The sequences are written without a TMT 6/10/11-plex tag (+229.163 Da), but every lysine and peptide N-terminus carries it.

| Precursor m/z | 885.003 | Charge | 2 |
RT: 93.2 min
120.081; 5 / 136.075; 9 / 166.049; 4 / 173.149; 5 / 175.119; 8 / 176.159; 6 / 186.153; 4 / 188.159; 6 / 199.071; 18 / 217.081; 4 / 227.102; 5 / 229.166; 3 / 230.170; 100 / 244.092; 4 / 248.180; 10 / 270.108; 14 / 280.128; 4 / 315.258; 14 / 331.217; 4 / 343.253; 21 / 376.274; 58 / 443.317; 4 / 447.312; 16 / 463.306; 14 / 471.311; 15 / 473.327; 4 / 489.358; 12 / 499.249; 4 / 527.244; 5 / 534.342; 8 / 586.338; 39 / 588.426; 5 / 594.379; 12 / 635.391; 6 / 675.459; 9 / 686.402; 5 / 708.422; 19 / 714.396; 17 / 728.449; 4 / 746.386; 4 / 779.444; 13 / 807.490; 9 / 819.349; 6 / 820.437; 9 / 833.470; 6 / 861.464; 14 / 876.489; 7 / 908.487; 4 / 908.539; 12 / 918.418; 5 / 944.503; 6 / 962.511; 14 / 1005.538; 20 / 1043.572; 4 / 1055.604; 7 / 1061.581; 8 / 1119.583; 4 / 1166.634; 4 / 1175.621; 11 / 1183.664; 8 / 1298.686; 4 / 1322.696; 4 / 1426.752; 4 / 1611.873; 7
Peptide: LQDQFTVNFAK (firm)
PTMs: only the fixed ones; Formula: C76[13C]8H131N17[15N]2O22; Monoisotopic mass: 1767.9925 Da; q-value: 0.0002; Protein match: Complex I assembly factor TIMMDC1, mitochondrial (Timmdc1, P81928); Protein's organism: Drosophila melanogaster; Precursor neutral mass: 1767.991 Da; Stretches of unproven order: none
Assigned peaks: whole tag at 230.17 | y1 at 376.27 | b3 at 586.34 | b1 at 343.25 | y4 at 708.42 | b4 at 714.40 | y2 at 447.31 | b2 at 471.31 | b6 at 962.51 | a1 at 315.26 | b5 at 861.46 | y6 at 908.54 | y3 at 594.38 | b8 at 1175.62 | y5 at 807.49 | b7 at 1061.58 | y8 at 1183.66 | y7 at 1055.60 | p-NH3++ at 876.49 | a5 at 833.47 | b6-H2O at 944.50 | a4 at 686.40 | F immonium at 120.08 | y10 at 1426.75 | b9 at 1322.70 | y8-NH3 at 1166.63 | b7-H2O at 1043.57 | int(QD) at 244.09 | y9 at 1298.69 | a2 at 443.32

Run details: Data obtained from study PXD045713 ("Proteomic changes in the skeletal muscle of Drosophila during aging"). The sample analysed here came from Drosophila melanogaster. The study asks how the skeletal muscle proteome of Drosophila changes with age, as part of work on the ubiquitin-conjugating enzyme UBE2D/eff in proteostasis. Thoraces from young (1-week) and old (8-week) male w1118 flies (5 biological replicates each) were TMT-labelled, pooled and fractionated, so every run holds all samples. The sample: run type: fraction series; strain: w1118; material: thorax (skeletal muscle), male; mixed conditions: age 1 week and 8 weeks; fraction: 2. The protease here was trypsin. Data were collected with HCD fragmentation on Orbitrap Fusion.